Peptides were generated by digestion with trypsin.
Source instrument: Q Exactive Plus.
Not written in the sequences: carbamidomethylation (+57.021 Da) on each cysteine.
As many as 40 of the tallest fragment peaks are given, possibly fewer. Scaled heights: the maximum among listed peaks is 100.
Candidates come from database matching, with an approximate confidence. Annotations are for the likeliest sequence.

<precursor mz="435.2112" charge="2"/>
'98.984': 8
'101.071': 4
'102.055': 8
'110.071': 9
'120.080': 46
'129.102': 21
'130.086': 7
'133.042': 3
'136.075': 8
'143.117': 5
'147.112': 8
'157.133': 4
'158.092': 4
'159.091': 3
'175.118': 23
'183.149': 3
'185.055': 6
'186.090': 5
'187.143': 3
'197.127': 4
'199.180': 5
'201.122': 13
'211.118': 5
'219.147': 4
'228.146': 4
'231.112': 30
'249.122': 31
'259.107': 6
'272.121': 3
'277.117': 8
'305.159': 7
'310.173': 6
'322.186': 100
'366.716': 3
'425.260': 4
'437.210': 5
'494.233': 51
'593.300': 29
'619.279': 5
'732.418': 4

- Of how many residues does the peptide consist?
  The peptide is 7 residues long.

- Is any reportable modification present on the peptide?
  None.

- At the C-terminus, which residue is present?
  Arginine (R).

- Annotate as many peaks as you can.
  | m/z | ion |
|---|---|
| 175.118 | y1 |
| 322.186 | y2 |
| 437.210 | y3 |
| 494.233 | y4 |
| 593.300 | y5 |
| 277.117 | b2 |
| 158.092 | y1-NH3 |
| 305.159 | y2-NH3 |
| 259.107 | b2-H2O |
| 102.055 | a1 |
| 249.122 | a2 |
| 272.121 | internal VGD |
| 120.080 | imm(F) |

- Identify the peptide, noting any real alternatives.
  EFVGDFR, almost certain, 99%

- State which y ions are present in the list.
  y1, y2, y3, y4 and y5.

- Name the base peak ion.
  m/z 322.186 represents y2, namely the last 2 residues (FR), charge 1+.

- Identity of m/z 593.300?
  The identity of the m/z 593.300 peak is y5: the last 5 residues (VGDFR), charge 1+.

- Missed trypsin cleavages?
  No site was missed.